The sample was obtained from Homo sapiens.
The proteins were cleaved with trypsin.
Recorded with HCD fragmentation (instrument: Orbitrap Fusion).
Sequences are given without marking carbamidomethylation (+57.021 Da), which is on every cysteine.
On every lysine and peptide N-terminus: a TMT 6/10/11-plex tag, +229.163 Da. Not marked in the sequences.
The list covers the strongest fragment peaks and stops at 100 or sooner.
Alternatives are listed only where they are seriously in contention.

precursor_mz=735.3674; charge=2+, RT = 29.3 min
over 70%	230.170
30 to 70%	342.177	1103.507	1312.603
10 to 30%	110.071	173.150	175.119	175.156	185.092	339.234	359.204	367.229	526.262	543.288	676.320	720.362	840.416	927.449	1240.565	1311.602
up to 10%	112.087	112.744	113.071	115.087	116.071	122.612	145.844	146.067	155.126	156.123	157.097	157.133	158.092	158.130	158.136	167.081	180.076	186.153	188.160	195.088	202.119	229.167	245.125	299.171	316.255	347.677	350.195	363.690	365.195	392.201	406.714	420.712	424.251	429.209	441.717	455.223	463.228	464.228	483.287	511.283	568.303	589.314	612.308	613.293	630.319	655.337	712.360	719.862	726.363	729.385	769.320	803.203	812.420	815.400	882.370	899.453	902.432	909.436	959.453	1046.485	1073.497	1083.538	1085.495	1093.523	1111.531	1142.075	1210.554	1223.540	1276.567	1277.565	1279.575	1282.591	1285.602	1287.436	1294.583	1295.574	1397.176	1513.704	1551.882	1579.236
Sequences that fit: {"HGSGSGQSPSPSR": "very high, 99%"}
Formula: C56[13C]4H97N20[15N]O22
Calculated mass: 1468.7222 Da
Error: -1.3 ppm
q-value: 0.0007
From protein: Hornerin (HRNR, Q86YZ3)
Protein's organism: Homo sapiens
Measured neutral mass: 1468.720 Da
Marked peaks:
ion	m/z
imm H	110.071
imm R-NH3	112.087
internal-SP-CO	157.097
y1-NH3	158.092
internal-SP-H2O	167.081
y1	175.119
internal-SP	185.092
whole tag	230.170
y2-NH3	245.125
a1	339.234
y3-NH3	342.177
b6-H2O(2+)	347.677
y3	359.204
b1	367.229
b7(2+)	420.712
b2	424.251
y4-NH3	429.209
b8-H2O(2+)	455.223
b8(2+)	464.228
a3	483.287
b3	511.283
y5-NH3	526.262
y5	543.288
b4	568.303
y6-H2O	612.308
y6-NH3	613.293
y6	630.319
b5	655.337
b6	712.360
parent-H2O(2+)	726.363
a7	812.420
y8	815.400
b7	840.416
a8	899.453
y9	902.432
b8-H2O	909.436
b8	927.449
y10	959.453
y11	1046.485
a10	1083.538
y12-H2O	1085.495
b10-H2O	1093.523
y12	1103.507
b10	1111.531